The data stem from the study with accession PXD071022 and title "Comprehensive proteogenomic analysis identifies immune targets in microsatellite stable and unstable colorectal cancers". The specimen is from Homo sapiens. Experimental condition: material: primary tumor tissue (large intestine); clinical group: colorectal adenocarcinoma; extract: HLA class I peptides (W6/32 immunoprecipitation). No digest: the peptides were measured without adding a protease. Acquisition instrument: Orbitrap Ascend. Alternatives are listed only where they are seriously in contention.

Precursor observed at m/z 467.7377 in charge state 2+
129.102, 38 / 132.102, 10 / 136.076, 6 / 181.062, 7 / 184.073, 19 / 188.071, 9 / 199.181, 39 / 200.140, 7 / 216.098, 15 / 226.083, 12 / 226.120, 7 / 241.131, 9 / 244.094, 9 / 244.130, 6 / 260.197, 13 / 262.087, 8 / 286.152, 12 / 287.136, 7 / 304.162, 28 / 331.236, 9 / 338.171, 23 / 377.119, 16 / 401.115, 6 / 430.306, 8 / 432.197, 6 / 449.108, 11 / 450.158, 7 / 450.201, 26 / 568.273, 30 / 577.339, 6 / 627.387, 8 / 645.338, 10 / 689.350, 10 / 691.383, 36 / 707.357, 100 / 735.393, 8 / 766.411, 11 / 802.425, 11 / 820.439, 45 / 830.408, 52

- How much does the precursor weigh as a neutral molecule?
  Neutral mass = 2 × (m/z − 1.00728) = 933.461 Da.

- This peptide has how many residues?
  Length: 8 residues.

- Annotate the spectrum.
  132.102: y1 +L, 260.197: y2 +K, 331.236: y3 +A, 430.306: y4 +V, 577.339: y5 +M(ox), 691.383: y6 +N, 244.094: b2 +NE, 627.387: y6-CH4SO, 226.083: b2-H2O, 216.098: a2

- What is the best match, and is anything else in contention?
  NENM(ox)VAKL
Est. probability: 99%
Alternatives: none